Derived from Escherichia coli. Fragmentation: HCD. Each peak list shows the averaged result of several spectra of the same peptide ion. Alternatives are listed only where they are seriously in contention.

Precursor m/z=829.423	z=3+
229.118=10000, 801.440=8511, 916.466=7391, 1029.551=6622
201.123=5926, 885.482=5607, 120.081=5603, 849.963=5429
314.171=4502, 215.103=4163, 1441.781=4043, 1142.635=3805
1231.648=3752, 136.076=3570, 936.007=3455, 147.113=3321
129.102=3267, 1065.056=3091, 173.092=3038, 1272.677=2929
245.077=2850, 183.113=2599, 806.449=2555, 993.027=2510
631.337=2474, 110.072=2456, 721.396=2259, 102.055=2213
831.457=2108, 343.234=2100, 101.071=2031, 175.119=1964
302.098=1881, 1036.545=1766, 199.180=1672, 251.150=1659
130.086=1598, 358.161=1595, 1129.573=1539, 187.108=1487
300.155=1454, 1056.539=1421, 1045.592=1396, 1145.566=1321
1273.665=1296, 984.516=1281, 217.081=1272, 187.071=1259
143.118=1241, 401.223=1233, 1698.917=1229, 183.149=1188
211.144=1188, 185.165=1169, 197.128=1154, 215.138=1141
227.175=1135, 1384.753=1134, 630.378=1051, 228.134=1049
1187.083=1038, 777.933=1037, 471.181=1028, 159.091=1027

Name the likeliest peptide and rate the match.
LDEGSNTASGLGIEILDGNMRPVK, 99%

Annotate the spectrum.
102.055 = imm(E), 129.102 = y_1-H2O, 130.086 = y_1-NH3, 147.113 = y_1, 173.092 = internal-TA, 187.071 = internal-EG, 197.128 = internal-PV, 199.180 = internal-IL-CO, 201.123 = a_2, 217.081 = internal-DE-CO, 227.175 = internal-IL, 228.134 = internal-GLG, 229.118 = b_2, 245.077 = internal-DE, 300.155 = internal-GIE, 302.098 = internal-DEG, 343.234 = y_3, 358.161 = b_3, 401.223 = y_7++, 630.378 = y_5, 721.396 = y_13++, 777.933 = y_14++, 801.440 = y_7, 806.449 = y_15++, 849.963 = y_16++, 885.482 = y_17++, 916.466 = y_8, 936.007 = y_18++, 984.516 = y_19-NH3++, 993.027 = y_19++, 1029.551 = y_9, 1036.545 = y_20++, 1056.539 = y_21-NH3++, 1065.056 = y_21++, 1129.573 = y_22++, 1142.635 = y_10, 1187.083 = y_23++, 1384.753 = y_12, 1441.781 = y_13, 1698.917 = y_16

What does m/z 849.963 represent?
m/z 849.963 is identified as y_16++, representing the last 16 residues (SGLGIEILDGNMRPVK), charge 2+.

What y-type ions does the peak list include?
y1, y3, y5, y7, y8, y9, y10, y12, y13, y14, y15, y16, y17, y18, y19, y20, y21, y22 and y23.